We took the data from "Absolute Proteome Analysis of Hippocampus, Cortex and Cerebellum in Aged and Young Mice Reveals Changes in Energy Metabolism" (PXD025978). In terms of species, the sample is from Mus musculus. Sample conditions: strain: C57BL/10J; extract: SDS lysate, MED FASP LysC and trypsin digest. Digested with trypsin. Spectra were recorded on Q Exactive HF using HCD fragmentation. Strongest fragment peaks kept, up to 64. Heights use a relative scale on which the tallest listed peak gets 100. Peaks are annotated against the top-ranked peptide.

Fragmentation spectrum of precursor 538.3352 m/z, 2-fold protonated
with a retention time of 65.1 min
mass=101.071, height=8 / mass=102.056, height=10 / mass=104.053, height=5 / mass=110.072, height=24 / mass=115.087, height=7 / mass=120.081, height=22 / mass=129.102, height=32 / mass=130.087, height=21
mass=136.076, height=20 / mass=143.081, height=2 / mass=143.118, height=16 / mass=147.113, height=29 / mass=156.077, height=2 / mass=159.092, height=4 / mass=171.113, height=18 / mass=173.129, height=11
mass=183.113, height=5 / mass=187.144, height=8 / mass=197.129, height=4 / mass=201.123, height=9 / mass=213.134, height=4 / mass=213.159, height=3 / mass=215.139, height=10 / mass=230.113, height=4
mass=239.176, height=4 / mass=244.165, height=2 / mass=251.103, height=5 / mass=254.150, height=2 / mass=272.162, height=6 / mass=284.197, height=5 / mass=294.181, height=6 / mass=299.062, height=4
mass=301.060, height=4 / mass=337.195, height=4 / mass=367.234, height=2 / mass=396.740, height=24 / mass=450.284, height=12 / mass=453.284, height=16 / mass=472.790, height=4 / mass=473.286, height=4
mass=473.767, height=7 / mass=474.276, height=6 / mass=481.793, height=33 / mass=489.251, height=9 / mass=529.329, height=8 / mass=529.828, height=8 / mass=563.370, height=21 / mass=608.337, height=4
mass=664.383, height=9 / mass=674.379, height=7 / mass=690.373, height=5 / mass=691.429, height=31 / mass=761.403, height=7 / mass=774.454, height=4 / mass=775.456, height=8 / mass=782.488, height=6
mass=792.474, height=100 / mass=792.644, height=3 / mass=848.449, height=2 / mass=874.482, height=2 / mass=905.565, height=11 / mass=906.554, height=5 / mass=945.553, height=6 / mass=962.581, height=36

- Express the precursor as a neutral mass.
  Taking the proton mass 1.00728 off the m/z and then multiplying by 2 gives 1074.656 Da.

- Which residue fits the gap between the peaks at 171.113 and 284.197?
  gap=113.084; residue=leucine or isoleucine (L/I); residue mass=113.084

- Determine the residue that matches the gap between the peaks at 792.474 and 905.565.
  They sit 113.091 apart, and that matches leucine or isoleucine (L/I) (residue mass 113.084).

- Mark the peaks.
  y1 +K = 147.113 | y2 +F = 294.181 | y3 +R = 450.284 | y4 +L = 563.370 | y5 +Q = 691.429 | y6 +T = 792.474 | y6²⁺ = 396.740 | y7 +I = 905.565 | y7²⁺ = 453.284 | y8 +G = 962.581 | y8²⁺ = 481.793 | b2 +LG = 171.113 | b3 +I = 284.197 | b7 = 782.488 | y1-H2O = 129.102 | y1-NH3 = 130.087 | y8-NH3 = 945.553 | y8-H2O²⁺ = 472.790 | b4-H2O = 367.234 | a2 = 143.118 | parent-H2O²⁺ = 529.329 | parent-NH3²⁺ = 529.828 | IT-CO internal = 187.144 | IT-H2O internal = 197.129 | IT internal = 215.139 | TQ internal = 230.113 | GIT-H2O internal = 254.150 | GIT internal = 272.162 | imm Q = 101.071 | imm F = 120.081

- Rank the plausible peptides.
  {"LGITQLRFK": "secure"}

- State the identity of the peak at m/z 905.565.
  m/z 905.565 = y7; the last 7 residues (ITQLRFK), charge 1+.

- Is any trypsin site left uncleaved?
  1 altogether: after R7.